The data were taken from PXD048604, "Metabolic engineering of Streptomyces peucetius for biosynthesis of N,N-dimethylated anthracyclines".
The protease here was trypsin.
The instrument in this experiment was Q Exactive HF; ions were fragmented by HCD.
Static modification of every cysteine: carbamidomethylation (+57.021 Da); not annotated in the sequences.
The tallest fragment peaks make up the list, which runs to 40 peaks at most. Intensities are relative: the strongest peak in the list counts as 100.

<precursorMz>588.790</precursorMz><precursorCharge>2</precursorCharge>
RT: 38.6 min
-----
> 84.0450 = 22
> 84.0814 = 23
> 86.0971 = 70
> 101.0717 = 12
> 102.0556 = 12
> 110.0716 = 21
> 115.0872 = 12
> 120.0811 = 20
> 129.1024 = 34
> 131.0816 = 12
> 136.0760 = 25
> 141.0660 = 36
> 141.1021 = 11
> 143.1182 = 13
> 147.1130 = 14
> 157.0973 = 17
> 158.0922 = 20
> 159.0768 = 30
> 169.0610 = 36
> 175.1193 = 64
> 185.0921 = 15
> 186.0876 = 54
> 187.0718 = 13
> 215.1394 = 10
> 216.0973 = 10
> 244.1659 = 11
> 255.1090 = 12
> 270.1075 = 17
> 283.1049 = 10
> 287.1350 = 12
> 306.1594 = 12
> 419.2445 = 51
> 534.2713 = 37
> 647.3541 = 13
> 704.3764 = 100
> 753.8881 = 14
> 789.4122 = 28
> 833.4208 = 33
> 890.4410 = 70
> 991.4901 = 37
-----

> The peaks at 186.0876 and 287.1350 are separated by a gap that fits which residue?
Peak-to-peak difference 101.0474; matches threonine (T), residue mass 101.0477.

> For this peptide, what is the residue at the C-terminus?
Arginine, i.e. R.

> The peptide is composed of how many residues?
The peptide is 11 residues long.

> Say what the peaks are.
E-H2O immonium = 84.05, L/I immonium = 86.10, E immonium = 102.06, internal-TG-CO = 131.08, internal-TG-H2O = 141.07, a2 = 158.09, internal-TG = 159.08, b2-NH3 = 169.06, y1 = 175.12, b2 = 186.09, internal-GE = 187.07, internal-NT = 216.10, b3-NH3 = 270.11, b3 = 287.14, y2 = 306.16, y3 = 419.24, y4 = 534.27, y5 = 647.35, y6 = 704.38, y7 = 833.42, y8 = 890.44, y9 = 991.49

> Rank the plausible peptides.
ANTGEGLDLMR
How sure: 99%

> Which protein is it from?
AIM24 family protein (OGH68_24300, A0ABY6IEC9), residues 65 to 75.

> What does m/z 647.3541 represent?
m/z 647.3541 is assigned as y5, that is, the last 5 residues (LDLMR), charge 1+.